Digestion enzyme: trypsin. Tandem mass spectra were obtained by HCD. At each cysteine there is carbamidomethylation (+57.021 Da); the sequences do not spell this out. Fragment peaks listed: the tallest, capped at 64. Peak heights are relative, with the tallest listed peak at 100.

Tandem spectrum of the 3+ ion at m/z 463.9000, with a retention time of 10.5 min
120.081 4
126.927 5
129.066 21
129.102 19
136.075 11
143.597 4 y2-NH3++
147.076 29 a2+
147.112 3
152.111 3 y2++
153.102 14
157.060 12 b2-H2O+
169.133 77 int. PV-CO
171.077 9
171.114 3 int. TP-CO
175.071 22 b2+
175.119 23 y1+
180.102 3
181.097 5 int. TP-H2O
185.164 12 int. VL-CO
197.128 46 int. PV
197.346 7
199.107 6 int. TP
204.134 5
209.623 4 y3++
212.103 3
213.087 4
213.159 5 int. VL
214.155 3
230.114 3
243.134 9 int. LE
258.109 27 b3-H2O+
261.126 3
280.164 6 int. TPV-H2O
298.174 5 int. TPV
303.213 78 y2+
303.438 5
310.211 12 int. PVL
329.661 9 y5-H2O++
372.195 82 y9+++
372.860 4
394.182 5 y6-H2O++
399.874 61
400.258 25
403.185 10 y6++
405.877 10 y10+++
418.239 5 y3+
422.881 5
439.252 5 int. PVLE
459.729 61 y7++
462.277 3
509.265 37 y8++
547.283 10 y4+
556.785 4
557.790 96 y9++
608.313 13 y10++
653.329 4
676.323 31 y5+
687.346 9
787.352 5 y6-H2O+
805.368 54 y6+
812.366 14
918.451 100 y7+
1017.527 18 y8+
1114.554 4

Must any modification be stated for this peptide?
Modifications to report: none.

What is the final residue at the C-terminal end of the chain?
Arginine (R)

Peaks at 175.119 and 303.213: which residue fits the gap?
Gap of 128.094 observed, consistent with residue mass 128.095 for lysine (K).

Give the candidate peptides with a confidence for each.
#1 SSTPVLEEEDKR | 99%